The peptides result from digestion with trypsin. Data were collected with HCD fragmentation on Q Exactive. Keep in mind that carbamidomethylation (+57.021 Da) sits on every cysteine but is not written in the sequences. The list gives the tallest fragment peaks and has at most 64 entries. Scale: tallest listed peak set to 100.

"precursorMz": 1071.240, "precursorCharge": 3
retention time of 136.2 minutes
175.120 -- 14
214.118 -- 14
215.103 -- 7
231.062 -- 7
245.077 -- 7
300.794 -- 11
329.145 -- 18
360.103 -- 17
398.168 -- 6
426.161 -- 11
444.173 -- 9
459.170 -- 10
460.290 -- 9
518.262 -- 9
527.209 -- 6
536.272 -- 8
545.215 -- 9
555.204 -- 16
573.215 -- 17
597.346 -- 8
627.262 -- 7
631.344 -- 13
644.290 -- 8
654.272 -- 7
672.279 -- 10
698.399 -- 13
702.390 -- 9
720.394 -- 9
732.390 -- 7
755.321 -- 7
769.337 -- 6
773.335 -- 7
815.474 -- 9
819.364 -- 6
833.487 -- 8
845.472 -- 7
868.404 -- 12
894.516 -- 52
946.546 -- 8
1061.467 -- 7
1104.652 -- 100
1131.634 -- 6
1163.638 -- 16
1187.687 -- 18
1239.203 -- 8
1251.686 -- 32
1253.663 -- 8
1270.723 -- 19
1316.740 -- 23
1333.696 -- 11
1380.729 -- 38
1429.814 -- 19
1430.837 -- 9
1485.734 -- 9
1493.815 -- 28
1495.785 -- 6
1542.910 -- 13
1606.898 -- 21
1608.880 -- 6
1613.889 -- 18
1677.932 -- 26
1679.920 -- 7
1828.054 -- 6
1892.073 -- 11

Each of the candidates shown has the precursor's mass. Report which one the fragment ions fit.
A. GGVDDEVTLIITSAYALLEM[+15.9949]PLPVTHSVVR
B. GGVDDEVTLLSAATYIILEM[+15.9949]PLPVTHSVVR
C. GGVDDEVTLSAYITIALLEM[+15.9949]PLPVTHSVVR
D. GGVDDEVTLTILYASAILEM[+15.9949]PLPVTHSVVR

Answer: C
The number of matched b and y ions is 19 for A, 18 for B, 21 for C and 19 for D.

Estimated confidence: 0.99
Annotation:
1104.652	y10
894.516	y8
1380.729	y12
1251.686	y11
1493.815	y13
1677.932	y15
1316.740	y12-CH4SO
1606.898	y14
1429.814	y13-CH4SO
1270.723	y23++
329.145	b4
1187.687	y11-CH4SO
360.103	internal-DDE
573.215	b6
555.204	b6-H2O
1163.638	y21++
214.118	b3
175.120	y1
698.399	y6
868.404	b9-H2O
1892.073	y17
426.161	b5-H2O
459.170	internal-VDDE
672.279	b7
460.290	y4
444.173	b5
644.290	a7
597.346	y5
946.546	y17++
231.062	internal-DD
654.272	b7-H2O
245.077	internal-DE
215.103	internal-VD
773.335	b8
755.321	b8-H2O